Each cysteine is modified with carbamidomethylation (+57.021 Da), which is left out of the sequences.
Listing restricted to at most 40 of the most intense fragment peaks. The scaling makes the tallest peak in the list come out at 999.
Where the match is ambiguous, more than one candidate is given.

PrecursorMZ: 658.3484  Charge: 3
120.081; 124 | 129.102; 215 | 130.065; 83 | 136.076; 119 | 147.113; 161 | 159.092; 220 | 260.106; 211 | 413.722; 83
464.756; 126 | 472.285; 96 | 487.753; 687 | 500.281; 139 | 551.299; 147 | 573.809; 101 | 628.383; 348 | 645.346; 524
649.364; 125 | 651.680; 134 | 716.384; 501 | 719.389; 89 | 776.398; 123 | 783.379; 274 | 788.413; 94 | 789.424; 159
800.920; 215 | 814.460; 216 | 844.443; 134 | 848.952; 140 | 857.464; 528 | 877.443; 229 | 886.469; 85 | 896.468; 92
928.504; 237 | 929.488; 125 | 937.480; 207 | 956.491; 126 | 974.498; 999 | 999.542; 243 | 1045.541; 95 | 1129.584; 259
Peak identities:
y1+ +K: 147.113
y6+: 776.398
y7+ +T: 877.443
y8+ +P: 974.498
y8++: 487.753
y9+ +A: 1045.541
b6+: 628.383
b7+ +W: 814.460
b8+ +N: 928.504
b8++: 464.756
b9+ +A: 999.542
y1-H2O+: 129.102
y8-H2O+: 956.491
imm(F): 120.081
imm(W): 159.092
Best match: KPFIAAWNAPTDQCLIK
Reliability: 0.99
Close rivals: n/a
Mods: only the fixed ones
Molecular formula: C91H141N23O24S
Theoretical neutral mass: 1972.0241 Da
Precursor error: -0.3 ppm
Explained intensity: 47%

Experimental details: The sample: run type: standard. The peptide ions were fragmented by HCD. Origin: chemical peptide synthesis.